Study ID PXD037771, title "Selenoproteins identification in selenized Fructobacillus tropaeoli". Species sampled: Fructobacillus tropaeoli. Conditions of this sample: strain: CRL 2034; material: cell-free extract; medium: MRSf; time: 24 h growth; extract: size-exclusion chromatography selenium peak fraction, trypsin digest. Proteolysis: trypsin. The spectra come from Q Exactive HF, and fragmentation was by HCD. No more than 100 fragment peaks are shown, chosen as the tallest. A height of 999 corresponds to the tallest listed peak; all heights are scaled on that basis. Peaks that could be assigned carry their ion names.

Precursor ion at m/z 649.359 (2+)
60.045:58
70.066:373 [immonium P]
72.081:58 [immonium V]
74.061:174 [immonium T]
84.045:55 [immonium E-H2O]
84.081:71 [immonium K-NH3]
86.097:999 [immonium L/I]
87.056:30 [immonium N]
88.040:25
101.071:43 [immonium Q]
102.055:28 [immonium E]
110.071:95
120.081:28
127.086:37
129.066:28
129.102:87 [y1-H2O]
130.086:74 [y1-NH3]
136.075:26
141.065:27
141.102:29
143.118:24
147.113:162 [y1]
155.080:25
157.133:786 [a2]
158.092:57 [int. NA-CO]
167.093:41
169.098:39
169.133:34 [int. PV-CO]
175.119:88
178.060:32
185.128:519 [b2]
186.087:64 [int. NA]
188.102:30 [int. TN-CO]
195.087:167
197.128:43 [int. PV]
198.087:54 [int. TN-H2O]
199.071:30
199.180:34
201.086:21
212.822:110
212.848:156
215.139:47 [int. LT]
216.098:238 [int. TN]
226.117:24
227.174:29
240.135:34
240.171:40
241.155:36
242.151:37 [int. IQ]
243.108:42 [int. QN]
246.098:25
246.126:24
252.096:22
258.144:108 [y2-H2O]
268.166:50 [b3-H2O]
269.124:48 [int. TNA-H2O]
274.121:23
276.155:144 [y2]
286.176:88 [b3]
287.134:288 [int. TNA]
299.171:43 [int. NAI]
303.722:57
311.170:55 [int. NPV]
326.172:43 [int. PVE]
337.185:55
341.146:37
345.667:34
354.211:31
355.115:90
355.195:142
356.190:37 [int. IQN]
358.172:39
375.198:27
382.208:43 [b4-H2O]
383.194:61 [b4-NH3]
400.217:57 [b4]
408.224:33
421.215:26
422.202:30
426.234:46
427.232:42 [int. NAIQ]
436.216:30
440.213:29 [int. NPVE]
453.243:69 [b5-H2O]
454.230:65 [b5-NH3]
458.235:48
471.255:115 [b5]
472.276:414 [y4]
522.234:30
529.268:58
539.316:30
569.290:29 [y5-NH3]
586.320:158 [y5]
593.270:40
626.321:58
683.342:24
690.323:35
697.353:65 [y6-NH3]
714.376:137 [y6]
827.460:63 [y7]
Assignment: ALTNAIQNPVEK
Est. probability: 99%
Modified residues: none | Calculated mass: 1296.7038 Da | Backbone bonds with an ion: 9 of 11 | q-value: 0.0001 | Precursor neutral mass: 1296.703 Da | Stretches of unproven order: A1-L2, P9-V10